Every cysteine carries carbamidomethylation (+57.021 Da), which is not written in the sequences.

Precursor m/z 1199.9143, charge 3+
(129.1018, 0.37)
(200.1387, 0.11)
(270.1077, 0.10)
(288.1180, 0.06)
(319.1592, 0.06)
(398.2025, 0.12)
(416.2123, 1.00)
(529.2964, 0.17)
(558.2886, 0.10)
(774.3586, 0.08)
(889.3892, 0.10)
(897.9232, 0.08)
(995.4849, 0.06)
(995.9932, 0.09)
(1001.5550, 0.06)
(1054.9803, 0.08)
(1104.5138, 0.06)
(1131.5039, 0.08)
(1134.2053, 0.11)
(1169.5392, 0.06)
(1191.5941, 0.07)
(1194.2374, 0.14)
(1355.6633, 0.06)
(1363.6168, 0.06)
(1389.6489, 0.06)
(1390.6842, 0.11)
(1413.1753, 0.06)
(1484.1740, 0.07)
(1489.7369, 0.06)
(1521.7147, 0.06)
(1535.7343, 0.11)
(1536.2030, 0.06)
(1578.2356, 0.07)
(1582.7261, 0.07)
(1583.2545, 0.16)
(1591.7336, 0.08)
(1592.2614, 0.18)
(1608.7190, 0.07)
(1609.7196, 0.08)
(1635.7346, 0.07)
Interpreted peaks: 319.1592 -> y3 +GDK | 416.2123 -> y4 +P | 529.2964 -> y5 +L | 1001.5550 -> y9 | 1390.6842 -> y12 +EEM | 1489.7369 -> y13 +V | 995.4849 -> y17 2+ | 1578.2356 -> y27 2+ | 1635.7346 -> y28 2+ +D | 200.1387 -> b2 +AK | 558.2886 -> b5 +KDD | 774.3586 -> b7 +TD | 889.3892 -> b8 +D | 1131.5039 -> b10 +EI | 1608.7190 -> b14 | 1054.9803 -> b18 2+ | 1104.5138 -> b19 2+ +V | 1591.7336 -> b27 2+ | 129.1018 -> y1-H2O | 398.2025 -> y4-H2O | 1582.7261 -> b27-H2O 2+ | 1583.2545 -> b27-NH3 2+ | 1194.2374 -> p-NH3 3+ | 270.1077 -> internal PGD | 995.9932 -> y17 2+ isotope | 1609.7196 -> b14 isotope
Peptide call: AKKDDTDDEIAKYDGKWEVEEMKESKLPGDK
Conf.: 0.90
Modified residues: none
Formula: C155H245N39O57S
Calculated monoisotopic mass: 3596.7192 Da
Error: +0.5 ppm
Protein: Calnexin (CANX, P27824)
Organism: Homo sapiens
Precursor neutral mass: 3596.721 Da
Stretches of unproven order: A1-K2, T6-D7, E9-I10, A11-D14, G15-E18, E20-M22, K23-K26, G29-K31

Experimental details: The sample was sourced from Homo sapiens. The sample: clinical group: histologically normal; time: fetal; material: testis; extract: basic reversed-phase peptide fractionation; method: basic reversed-phase fractionation, LTQ Orbitrap Elite; fraction: 28. Proteolysis was carried out with trypsin. These are HCD spectra.